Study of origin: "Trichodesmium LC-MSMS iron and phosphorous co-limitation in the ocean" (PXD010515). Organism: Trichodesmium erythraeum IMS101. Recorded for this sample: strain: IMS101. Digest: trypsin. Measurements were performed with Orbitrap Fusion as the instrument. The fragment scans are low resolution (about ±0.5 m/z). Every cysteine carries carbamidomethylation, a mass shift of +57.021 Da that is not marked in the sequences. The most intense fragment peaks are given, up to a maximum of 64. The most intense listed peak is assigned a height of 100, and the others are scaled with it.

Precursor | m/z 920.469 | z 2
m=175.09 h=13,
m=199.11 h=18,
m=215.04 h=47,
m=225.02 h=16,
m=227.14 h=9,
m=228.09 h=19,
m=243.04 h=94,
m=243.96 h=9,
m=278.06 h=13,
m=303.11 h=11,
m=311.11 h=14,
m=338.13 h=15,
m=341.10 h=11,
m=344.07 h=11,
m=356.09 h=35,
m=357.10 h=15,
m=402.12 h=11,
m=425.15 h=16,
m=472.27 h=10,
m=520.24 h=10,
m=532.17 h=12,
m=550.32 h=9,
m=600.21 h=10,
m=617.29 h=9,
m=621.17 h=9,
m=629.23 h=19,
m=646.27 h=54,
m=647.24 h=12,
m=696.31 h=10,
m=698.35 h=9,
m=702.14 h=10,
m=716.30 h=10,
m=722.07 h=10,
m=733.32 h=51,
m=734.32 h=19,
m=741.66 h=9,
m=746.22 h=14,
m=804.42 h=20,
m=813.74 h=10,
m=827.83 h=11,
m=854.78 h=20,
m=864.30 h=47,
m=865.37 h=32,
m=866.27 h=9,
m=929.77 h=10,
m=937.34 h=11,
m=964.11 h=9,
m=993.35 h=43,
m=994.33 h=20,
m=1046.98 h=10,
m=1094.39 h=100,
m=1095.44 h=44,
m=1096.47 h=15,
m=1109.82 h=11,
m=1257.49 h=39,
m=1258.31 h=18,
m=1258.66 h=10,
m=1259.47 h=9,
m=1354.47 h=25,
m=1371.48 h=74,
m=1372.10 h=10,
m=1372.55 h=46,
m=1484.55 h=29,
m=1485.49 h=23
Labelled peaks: 175.09 -> y1, 303.11 -> y2, 402.12 -> y3, 646.27 -> y5, 733.32 -> y6, 864.30 -> y7, 993.35 -> y8, 1094.39 -> y9, 1257.49 -> y10, 1371.48 -> y11, 1484.55 -> y12, 243.04 -> b2, 356.09 -> b3, 746.22 -> b6, 532.17 -> y4-NH3, 716.30 -> y6-NH3, 1354.47 -> y11-NH3, 225.02 -> b2-H2O, 338.13 -> b3-H2O, 215.04 -> a2, 629.23 -> y5-NH3 or y10++, 647.24 -> y5 iso1, 734.32 -> y6 iso1, 865.37 -> y7 iso1, 994.33 -> y8 iso1, 1095.44 -> y9 iso1, 1258.31 -> y10 iso1, 1485.49 -> y12 iso1
Suggested sequence: ELIINYTEMSPFVQR
How sure: 99%
Molecular formula: C83H130N20O25S
Monoisotopic mass: 1838.9237 Da
Explained intensity: 67%
Cleavages seen: 12 of 14
Protein match: Phycobilisome linker polypeptide (Tery_0999, Q117E7)
Position in protein: 249-263
Precursor neutral mass: 1838.923 Da
Residues the ladder does not order: E1-L2, P11-F12